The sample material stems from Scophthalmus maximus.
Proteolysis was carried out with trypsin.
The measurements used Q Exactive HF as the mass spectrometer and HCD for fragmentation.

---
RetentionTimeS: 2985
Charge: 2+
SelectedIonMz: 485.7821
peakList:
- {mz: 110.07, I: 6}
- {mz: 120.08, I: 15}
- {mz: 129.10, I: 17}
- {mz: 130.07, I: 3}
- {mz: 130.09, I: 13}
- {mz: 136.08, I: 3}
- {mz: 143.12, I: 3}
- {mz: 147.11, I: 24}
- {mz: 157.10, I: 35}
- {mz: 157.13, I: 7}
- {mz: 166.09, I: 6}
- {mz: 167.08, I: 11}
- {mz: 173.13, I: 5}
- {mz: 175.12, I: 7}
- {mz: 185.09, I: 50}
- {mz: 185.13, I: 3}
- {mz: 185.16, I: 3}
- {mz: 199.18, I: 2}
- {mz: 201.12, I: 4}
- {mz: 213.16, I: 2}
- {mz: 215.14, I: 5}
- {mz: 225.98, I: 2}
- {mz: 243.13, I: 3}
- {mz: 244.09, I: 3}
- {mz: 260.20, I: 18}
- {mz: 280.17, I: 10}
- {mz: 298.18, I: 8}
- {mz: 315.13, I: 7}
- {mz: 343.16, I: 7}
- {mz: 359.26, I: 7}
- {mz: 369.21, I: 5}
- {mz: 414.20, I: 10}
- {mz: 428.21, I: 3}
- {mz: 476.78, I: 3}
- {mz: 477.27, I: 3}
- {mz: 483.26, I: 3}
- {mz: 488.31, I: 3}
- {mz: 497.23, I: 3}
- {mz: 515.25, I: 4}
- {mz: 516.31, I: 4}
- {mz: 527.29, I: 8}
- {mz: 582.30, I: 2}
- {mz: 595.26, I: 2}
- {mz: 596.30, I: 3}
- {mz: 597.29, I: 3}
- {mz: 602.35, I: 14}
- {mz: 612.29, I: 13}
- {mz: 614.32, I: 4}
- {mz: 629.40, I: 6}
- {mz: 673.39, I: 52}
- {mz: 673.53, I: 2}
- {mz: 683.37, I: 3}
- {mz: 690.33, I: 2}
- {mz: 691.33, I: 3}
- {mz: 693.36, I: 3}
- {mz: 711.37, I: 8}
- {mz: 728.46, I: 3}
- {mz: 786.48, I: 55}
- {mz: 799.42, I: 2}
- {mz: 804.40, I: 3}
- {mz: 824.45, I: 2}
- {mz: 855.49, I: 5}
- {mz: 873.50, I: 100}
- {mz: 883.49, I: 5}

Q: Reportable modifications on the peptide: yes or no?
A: No, there is none to report.

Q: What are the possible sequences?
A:
- PSIANEVLK | 99%

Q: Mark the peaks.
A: 129.10: y1-H2O, 130.09: y1-NH3, 147.11: y1, 157.10: a2, 157.13: internal IA-CO, 167.08: b2-H2O, 173.13: internal SI-CO, 185.09: b2, 185.13: internal IA, 185.16: internal VL-CO, 201.12: internal SI, 213.16: internal VL, 244.09: internal NE, 260.20: y2, 280.17: b3-H2O, 298.18: b3, 315.13: internal ANE, 343.16: internal NEV, 359.26: y3, 369.21: b4, 414.20: internal ANEV, 476.78: p-H2O^2, 477.27: p-NH3^2, 488.31: y4, 602.35: y5, 612.29: b6, 673.39: y6, 683.37: a7, 693.36: b7-H2O, 711.37: b7, 786.48: y7, 824.45: b8, 855.49: y8-H2O, 873.50: y8